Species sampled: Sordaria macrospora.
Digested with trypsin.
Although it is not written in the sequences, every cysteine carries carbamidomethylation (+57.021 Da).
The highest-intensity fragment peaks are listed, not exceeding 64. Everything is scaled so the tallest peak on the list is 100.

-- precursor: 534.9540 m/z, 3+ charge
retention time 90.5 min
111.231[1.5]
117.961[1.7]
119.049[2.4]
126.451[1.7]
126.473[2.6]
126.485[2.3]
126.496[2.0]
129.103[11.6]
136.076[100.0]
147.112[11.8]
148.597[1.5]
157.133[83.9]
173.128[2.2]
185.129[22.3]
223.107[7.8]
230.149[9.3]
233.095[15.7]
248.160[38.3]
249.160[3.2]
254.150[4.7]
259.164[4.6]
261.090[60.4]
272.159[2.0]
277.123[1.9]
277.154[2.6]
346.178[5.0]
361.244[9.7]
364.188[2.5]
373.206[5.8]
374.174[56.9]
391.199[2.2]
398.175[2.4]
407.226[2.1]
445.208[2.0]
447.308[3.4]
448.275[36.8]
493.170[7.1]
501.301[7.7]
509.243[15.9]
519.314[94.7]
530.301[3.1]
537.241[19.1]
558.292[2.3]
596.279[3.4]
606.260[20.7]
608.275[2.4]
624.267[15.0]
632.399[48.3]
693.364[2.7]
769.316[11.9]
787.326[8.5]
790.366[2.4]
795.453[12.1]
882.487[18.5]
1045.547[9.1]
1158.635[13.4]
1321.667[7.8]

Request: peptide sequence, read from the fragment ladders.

With a charge of 3+, the precursor at m/z 534.9540 amounts to 1601.840 Da as a neutral molecule.

From a start of water plus a proton (19.018), the y ions read from the C-terminal end:
y1 147.112: +128.094 = K
y2 248.160: +101.048 = T
y3 361.244: +113.084 = L/I
y4 448.275: +87.031 = S
y5 519.314: +71.039 = A
y6 632.399: +113.085 = L/I
y7 795.453: +163.054 = Y
y8 882.487: +87.034 = S
y9 1045.547: +163.060 = Y
y10 1158.635: +113.088 = L/I
y11 1321.667: +163.032 = M(+31.99)
Interval from the last y ion to the full peptide (MH+): 281.18 = a stretch that the mass alone does not identify

b-ion ladder, read starting at the N-terminus, from a single proton (1.007):
b2 185.129: +184.122 = possibly A + L/I
b4 445.208: +260.079 = possibly E + M
b5 558.292: +113.084 = L/I

Given the precursor mass, the b ion at 185.129 and the y ion at 1321.667 break bonds that are 97.06 apart: P

Result: [184.122 Da]PM[Dioxidation]LYSYLASLTK, incomplete where a mass is shown. Any L could be I.

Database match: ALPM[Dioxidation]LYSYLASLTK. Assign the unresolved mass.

184.122: AL, 184.121 by calculation
Calculated mass 1601.837 Da; observed 1601.840 Da.

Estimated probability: 90%
Interpreted peaks: 147.112 [y1+], 248.160 [y2+], 361.244 [y3+], 448.275 [y4+], 519.314 [y5+], 632.399 [y6+], 795.453 [y7+], 882.487 [y8+], 1045.547 [y9+], 1158.635 [y10+], 1321.667 [y11+], 185.129 [b2+], 445.208 [b4+], 558.292 [b5+], 129.103 [y1-H2O+], 230.149 [y2-H2O+], 501.301 [y5-H2O+], 790.366 [b7-H2O+], 157.133 [a2+], 530.301 [a5+], 233.095 [internal PM[Dioxidation]-CO], 249.160 [internal LY-CO], 254.150 [internal LAS-H2O], 261.090 [internal PM[Dioxidation]], 272.159 [internal LAS], 277.123 [internal M[Dioxidation]L], 277.154 [internal LY], 346.178 [internal LYS-H2O], 364.188 [internal LYS], 373.206 [internal ASLT], 374.174 [internal LPM[Dioxidation]], 624.267 [internal PM[Dioxidation]LYS], 787.326 [internal PM[Dioxidation]LYSY], 136.076 [Imm-Y]